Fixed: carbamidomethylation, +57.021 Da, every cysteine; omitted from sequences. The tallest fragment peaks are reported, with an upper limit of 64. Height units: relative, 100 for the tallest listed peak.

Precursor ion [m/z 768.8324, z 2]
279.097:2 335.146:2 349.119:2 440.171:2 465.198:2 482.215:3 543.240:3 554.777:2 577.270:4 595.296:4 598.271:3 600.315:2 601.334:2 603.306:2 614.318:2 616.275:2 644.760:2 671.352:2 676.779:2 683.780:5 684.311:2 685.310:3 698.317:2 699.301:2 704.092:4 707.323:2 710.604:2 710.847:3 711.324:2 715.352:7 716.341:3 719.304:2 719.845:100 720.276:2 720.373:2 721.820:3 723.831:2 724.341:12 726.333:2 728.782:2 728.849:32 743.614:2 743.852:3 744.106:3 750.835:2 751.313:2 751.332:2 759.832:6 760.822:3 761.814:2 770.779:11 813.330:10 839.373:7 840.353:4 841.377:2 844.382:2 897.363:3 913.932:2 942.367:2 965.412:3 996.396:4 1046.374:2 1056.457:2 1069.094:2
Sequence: VAFRGS[+79.9663]DEIFCR (0.99)
Modifications: phosphorylation on S6
Chemical formula: C63H98N19O22PS
Monoisotopic mass: 1535.6592 Da
Share of listed intensity explained: 55%
Bond coverage: 7 of 11
From protein: Rap guanine nucleotide exchange factor-like 1 (RAPGEFL1, Q9UHV5)
Protein positions: 308-319
Taxon: Homo sapiens
Order not fixed by the main ion series: F3-S6, C11-R12
Peak annotations: y2+ at 335.146; y3-NH3+ at 465.198; y3+ at 482.215; y4+ at 595.296; b6-H3PO4+ at 600.315; y10++ at 683.780; y5-NH3+ at 707.323; b7-H3PO4+ at 715.352; y11++ at 719.304; parent-H3PO4++ at 719.845; y5+ at 724.341; parent-H2O++ at 759.832; b7+ at 813.330; y6+ at 839.373; b8-H3PO4+ at 844.382; b8+ at 942.367; y8-H3PO4+ at 965.412; y8-NH3+ at 1046.374

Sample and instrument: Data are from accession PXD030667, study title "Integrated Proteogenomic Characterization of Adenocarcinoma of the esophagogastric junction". Sample origin: Homo sapiens. The enzyme used for digestion was trypsin. Which instrument? autoflex.